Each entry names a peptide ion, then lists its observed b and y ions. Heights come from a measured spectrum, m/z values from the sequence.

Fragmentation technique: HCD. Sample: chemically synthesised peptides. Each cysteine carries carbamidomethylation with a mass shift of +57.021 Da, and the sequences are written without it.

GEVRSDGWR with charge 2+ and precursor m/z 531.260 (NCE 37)
> 887.401 10 (b8);
> 701.321 25 (b7);
> 644.300 42 (b6);
> 620.279 35 (y5);
> 533.247 7 (y4);
> 529.273 2 (b5);
> 442.241 7 (b4);
> 438.228 100 (y7 2+);
> 418.220 69 (y3);
> 388.694 3 (y6 2+);
> 361.198 2 (y2);
> 286.140 3 (b3);
> 187.071 22 (b2);
> 175.119 37 (y1)

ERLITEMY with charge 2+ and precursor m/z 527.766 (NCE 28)
> 873.450 75 (b7);
> 742.409 100 (b6);
> 613.367 10 (b5);
> 543.212 1 (y4);
> 512.319 15 (b4);
> 399.235 3 (b3);
> 371.708 2 (b6 2+);
> 313.122 23 (y2);
> 286.151 2 (b2);
> 182.081 81 (y1)

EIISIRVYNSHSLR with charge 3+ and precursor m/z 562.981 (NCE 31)
> 975.501 1 (y8);
> 876.432 2 (y7);
> 779.447 3 (y13 2+);
> 722.905 100 (y12 2+);
> 713.369 5 (y6);
> 666.363 73 (y11 2+);
> 622.847 10 (y10 2+);
> 599.326 5 (y5);
> 566.305 8 (y9 2+);
> 512.294 5 (y4);
> 375.235 8 (y3);
> 300.167 2 (y5 2+);
> 288.203 1 (y2);
> 256.651 3 (y4 2+);
> 243.134 12 (b2);
> 175.119 5 (y1)

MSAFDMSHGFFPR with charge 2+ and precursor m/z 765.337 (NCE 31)
> 1398.626 17 (y12);
> 1311.594 26 (y11);
> 1240.557 41 (y10);
> 1111.434 5 (b10);
> 1093.488 100 (y9);
> 978.461 78 (y8);
> 964.365 5 (b9);
> 847.421 91 (y7);
> 760.389 71 (y6);
> 699.817 48 (y12 2+);
> 656.301 40 (y11 2+);
> 623.330 88 (y5);
> 620.782 58 (y10 2+);
> 566.309 16 (y4);
> 552.212 18 (b5);
> 547.248 26 (y9 2+);
> 489.734 10 (y8 2+);
> 437.185 12 (b4);
> 419.240 27 (y3);
> 380.698 17 (y6 2+);
> 290.117 36 (b3);
> 272.172 45 (y2);
> 219.080 26 (b2);
> 175.119 20 (y1)

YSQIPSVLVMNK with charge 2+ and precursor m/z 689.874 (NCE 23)
> 1215.677 1 (y11);
> 1128.645 3 (y10);
> 1000.586 10 (y9);
> 987.551 2 (b9);
> 887.502 100 (y8);
> 790.449 2 (y7);
> 608.342 1 (y11 2+);
> 604.349 3 (y5);
> 564.826 5 (y10 2+);
> 492.245 29 (b4);
> 491.265 3 (y4);
> 444.255 3 (y8 2+);
> 392.196 5 (y3);
> 379.161 32 (b3);
> 261.156 2 (y2);
> 251.103 3 (b2)

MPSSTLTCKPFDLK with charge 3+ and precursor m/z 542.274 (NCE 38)
> 1396.714 5 (y12);
> 1309.682 4 (y11);
> 1250.591 1 (b11);
> 1222.650 4 (y10);
> 1121.602 9 (y9);
> 1008.518 32 (y8);
> 907.471 18 (y7);
> 747.440 18 (y6);
> 698.861 13 (y12 2+);
> 683.312 1 (b12 2+);
> 655.345 9 (y11 2+);
> 619.345 100 (y5);
> 617.296 3 (b6);
> 611.829 6 (y10 2+);
> 561.305 6 (y9 2+);
> 522.292 9 (y4);
> 504.763 6 (y8 2+);
> 504.212 3 (b5);
> 454.239 6 (y7 2+);
> 403.165 2 (b4);
> 375.224 15 (y3);
> 374.224 2 (y6 2+);
> 316.133 7 (b3);
> 310.176 3 (y5 2+);
> 260.197 97 (y2);
> 229.101 6 (b2);
> 147.113 61 (y1)

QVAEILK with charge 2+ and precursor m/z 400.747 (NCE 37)
> 672.429 4 (y6);
> 573.361 45 (y5);
> 502.324 18 (y4);
> 428.214 2 (b4);
> 373.281 32 (y3);
> 260.197 88 (y2);
> 228.134 4 (b2);
> 147.113 100 (y1)

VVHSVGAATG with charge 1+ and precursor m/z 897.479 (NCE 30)
> 822.447 16 (b9);
> 798.410 3 (y9);
> 721.399 47 (b8);
> 699.342 48 (y8);
> 650.362 60 (b7);
> 579.325 40 (b6);
> 562.283 5 (y7);
> 522.303 25 (b5);
> 475.251 5 (y6);
> 423.235 80 (b4);
> 336.203 100 (b3)

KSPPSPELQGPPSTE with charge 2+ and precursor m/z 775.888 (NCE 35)
> 1335.643 10 (y13);
> 1302.669 3 (b13);
> 1238.590 2 (y12);
> 1118.584 5 (b11);
> 1021.531 45 (b10);
> 964.510 26 (b9);
> 836.451 14 (b8);
> 828.410 2 (y8);
> 723.367 13 (b7);
> 715.326 3 (y7);
> 651.838 2 (b13 2+);
> 608.322 5 (b12 2+);
> 594.325 4 (b6);
> 587.267 27 (y6);
> 559.796 10 (b11 2+);
> 530.246 100 (y5);
> 511.269 9 (b10 2+);
> 497.272 18 (b5);
> 433.193 37 (y4);
> 362.187 2 (b7 2+);
> 336.140 4 (y3);
> 313.187 4 (b3);
> 249.108 34 (y2);
> 216.134 21 (b2);
> 148.060 17 (y1)

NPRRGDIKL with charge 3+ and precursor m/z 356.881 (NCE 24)
> 469.270 100 (b8 2+);
> 405.222 20 (b7 2+);
> 373.281 5 (y3);
> 348.680 95 (b6 2+);
> 260.197 5 (y2);
> 132.102 20 (y1)

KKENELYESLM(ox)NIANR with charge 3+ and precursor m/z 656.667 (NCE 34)
> 1234.631 4 (b10);
> 1226.583 4 (y10);
> 1121.547 11 (b9);
> 1063.520 9 (y9);
> 1034.515 9 (b8);
> 934.477 23 (y8);
> 905.473 10 (b7);
> 847.445 12 (y7);
> 742.409 29 (b6);
> 734.361 63 (y6);
> 691.337 3 (b11 2+);
> 629.325 19 (b5);
> 617.819 4 (b10 2+);
> 587.326 95 (y5);
> 561.277 10 (b9 2+);
> 517.761 5 (b8 2+);
> 500.283 5 (b4);
> 473.283 39 (y4);
> 453.240 3 (b7 2+);
> 424.226 5 (y7 2+);
> 386.240 4 (b3);
> 371.708 5 (b6 2+);
> 367.684 7 (y6 2+);
> 360.199 100 (y3);
> 289.162 22 (y2);
> 257.197 6 (b2);
> 175.119 39 (y1);
> 129.102 47 (b2 2+)

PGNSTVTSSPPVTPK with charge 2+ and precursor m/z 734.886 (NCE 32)
> 1371.711 8 (y14);
> 1314.690 4 (y13);
> 1225.606 10 (b13);
> 1200.647 13 (y12);
> 1124.558 6 (b12);
> 1113.615 22 (y11);
> 1012.567 40 (y10);
> 928.437 2 (b10);
> 913.499 86 (y9);
> 831.384 11 (b9);
> 812.451 33 (y8);
> 744.352 4 (b8);
> 725.419 24 (y7);
> 657.320 9 (b7);
> 638.387 78 (y6);
> 556.273 14 (b6);
> 541.334 9 (y5);
> 457.204 15 (b5);
> 356.156 29 (b4);
> 345.213 34 (y3);
> 269.124 56 (b3);
> 244.166 100 (y2);
> 155.081 18 (b2);
> 147.113 12 (y1)

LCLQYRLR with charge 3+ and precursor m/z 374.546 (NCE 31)
> 735.426 8 (y5);
> 607.367 5 (y4);
> 504.774 100 (y7 2+);
> 424.759 42 (y6 2+);
> 368.217 12 (y5 2+);
> 288.203 5 (y2);
> 274.122 9 (b2);
> 175.119 14 (y1)

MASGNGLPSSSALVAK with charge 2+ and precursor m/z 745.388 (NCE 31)
> 1287.690 3 (y14);
> 1200.658 4 (y13);
> 1143.637 1 (y12);
> 1029.594 9 (y11);
> 972.572 6 (y10);
> 859.488 100 (y9);
> 762.436 4 (y8);
> 675.404 2 (y7);
> 631.287 2 (b7);
> 588.372 2 (y6);
> 518.203 2 (b6);
> 501.340 1 (y5);
> 430.302 4 (y4);
> 430.248 1 (y9 2+);
> 317.218 5 (y3);
> 290.117 3 (b3);
> 218.150 7 (y2);
> 203.085 7 (b2);
> 147.113 4 (y1)